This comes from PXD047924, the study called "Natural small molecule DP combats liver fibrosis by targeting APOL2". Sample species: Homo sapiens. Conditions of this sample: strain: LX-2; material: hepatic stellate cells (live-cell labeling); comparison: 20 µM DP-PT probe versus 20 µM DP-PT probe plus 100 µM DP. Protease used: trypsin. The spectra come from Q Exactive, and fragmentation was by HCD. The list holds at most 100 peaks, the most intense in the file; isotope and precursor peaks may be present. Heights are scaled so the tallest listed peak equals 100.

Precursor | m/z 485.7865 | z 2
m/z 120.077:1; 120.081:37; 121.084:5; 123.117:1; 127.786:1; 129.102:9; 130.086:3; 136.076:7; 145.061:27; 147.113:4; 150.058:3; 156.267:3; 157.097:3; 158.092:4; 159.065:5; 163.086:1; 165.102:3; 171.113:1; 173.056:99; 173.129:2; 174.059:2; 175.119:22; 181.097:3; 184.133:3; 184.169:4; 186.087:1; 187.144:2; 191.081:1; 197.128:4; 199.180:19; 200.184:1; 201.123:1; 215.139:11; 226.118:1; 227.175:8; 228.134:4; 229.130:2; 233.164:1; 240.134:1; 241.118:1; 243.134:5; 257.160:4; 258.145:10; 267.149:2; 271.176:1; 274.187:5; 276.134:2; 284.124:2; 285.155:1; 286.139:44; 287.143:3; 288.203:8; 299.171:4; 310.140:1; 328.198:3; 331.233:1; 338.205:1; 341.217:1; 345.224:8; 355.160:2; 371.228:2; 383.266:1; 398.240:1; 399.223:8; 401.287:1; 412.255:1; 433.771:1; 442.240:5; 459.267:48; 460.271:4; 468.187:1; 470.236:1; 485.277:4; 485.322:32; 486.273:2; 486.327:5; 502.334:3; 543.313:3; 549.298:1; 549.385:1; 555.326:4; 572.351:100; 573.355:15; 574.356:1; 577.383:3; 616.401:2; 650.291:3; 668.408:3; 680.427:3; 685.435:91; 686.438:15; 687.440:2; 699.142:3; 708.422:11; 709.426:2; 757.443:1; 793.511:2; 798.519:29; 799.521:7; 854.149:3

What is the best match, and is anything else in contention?
(carb)-EIIINAVR
ID confidence: probable, 90%

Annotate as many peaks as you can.
145.061 = a1+, 158.092 = y1-NH3+, 171.113 = int AV, 173.056 = b1+, 174.059 = b1+ isotope, 175.119 = y1+, 186.087 = int NA, 199.180 = int II-CO, 200.184 = int II-CO isotope, 227.175 = int II, 228.134 = int IN, 257.160 = y2-NH3+, 258.145 = a2+, 274.187 = y2+, 285.155 = int NAV, 286.139 = b2+, 287.143 = b2+ isotope, 299.171 = int INA, 328.198 = y3-NH3+, 341.217 = int IIN, 345.224 = y3+, 371.228 = a3+, 398.240 = int INAV, 399.223 = b3+, 412.255 = int IINA, 442.240 = y4-NH3+, 459.267 = y4+, 460.271 = y4+ isotope, 555.326 = y5-NH3+, 572.351 = y5+, 573.355 = y5+ isotope, 574.356 = y5+ 2nd isotope, 668.408 = y6-NH3+, 685.435 = y6+, 686.438 = y6+ isotope, 687.440 = y6+ 2nd isotope, 798.519 = y7+, 799.521 = y7+ isotope

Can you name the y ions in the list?
y1, y2, y3, y4, y5, y6 and y7.

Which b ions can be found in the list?
b1, b2 and b3.

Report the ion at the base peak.
The ion y5+ accounts for m/z 572.351: the last 5 residues (INAVR), charge 1+.